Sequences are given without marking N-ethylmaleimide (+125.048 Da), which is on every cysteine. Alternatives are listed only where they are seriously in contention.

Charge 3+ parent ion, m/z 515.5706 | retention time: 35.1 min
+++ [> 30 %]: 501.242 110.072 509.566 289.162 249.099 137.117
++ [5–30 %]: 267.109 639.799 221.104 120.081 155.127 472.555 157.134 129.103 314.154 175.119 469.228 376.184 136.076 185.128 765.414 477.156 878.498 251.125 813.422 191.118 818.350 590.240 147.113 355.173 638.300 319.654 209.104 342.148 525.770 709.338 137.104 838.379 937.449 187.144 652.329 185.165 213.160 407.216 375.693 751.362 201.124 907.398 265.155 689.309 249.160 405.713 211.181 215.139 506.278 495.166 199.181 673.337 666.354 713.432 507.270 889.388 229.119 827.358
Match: EHCIVEAHPDNR [very strong, 99%]
Elemental formula: C64H97N21O22S
Explained intensity: 63%
Bonds covered: 10 of 11
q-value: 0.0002
Species: Drosophila melanogaster
What each peak is:
110.072 → imm(H)
175.119 → y1
185.165 → int(IV-CO)
201.124 → int(VE-CO)
209.104 → int(AH)
213.160 → int(IV)
229.119 → int(VE)
249.099 → b2-H2O
251.125 → y4++
267.109 → b2
289.162 → y2
314.154 → int(CI-CO)
319.654 → y5++
342.148 → int(CI)
355.173 → y6++
469.228 → y8++
472.555 → y11+++
477.156 → b3-H2O
495.166 → b3
501.242 → y4
509.566 → prec-H2O+++
525.770 → y9++
590.240 → b4-H2O
638.300 → y5
639.799 → y10++
689.309 → b5-H2O
709.338 → y6
818.350 → b6-H2O
838.379 → y7
889.388 → b7-H2O
907.398 → b7
937.449 → y8

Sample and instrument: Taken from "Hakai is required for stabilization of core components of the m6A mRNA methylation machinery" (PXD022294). Sample organism: Drosophila melanogaster. Conditions of this sample: strain: S2R+; material: cells; silac mix: Hakai knockdown (heavy) vs lacZ control knockdown (light), forward. Protease: trypsin. MS instrument: Q Exactive Plus | fragmentation: HCD.